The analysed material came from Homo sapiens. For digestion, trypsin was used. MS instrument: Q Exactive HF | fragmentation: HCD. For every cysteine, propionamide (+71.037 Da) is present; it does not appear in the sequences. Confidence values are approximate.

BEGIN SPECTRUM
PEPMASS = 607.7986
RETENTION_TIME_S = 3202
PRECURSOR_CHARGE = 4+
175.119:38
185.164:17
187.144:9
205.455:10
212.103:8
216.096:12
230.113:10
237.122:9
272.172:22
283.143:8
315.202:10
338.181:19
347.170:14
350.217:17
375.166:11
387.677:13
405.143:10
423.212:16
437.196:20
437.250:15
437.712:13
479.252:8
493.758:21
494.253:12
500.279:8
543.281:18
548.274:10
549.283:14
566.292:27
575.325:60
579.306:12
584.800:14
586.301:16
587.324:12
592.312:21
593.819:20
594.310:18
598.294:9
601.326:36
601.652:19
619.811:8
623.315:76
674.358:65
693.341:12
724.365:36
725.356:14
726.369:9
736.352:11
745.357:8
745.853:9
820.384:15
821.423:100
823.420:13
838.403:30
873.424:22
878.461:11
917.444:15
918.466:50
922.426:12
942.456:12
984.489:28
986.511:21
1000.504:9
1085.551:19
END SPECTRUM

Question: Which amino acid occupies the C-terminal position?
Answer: Arginine, R.

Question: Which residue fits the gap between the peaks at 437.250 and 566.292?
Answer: The gap amounts to 129.042; the matching residue is glutamate (E) at residue mass 129.043.

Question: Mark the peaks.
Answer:
175.119: y1+ +R
338.181: y2+ +Y
437.250: y3+ +V
566.292: y4+ +E
623.315: y5+ +G
724.365: y6+ +T
838.403: y7+ +N
350.217: b3+ +VLH
479.252: b4+ +E
736.352: b7+ +AEG
873.424: b8+ +H
986.511: b9+ +I
493.758: b9++
543.281: b10++ +V
593.819: b11++ +T
745.357: b13++ +CE
548.274: y4-H2O+
820.384: y7-H2O+
922.426: y8-NH3+
584.800: b11-H2O++
185.164: a2+
375.166: int. VTC
405.143: int. TCE
745.853: b13++ 13C

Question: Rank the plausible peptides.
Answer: VLHEAEGHIVTCETNTGEVYR 0.99

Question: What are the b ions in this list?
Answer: b3, b4, b7, b8, b9, b10, b11 and b13.

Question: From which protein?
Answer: Small nuclear ribonucleoprotein Sm D3 (SNRPD3, P62318), residues 9 to 29.

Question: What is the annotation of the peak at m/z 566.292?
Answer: The signal at m/z 566.292 corresponds to y4+, namely the last 4 residues (EVYR), charge 1+.

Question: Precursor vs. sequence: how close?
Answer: The computed m/z is 607.7945; the error is therefore +6.8 ppm.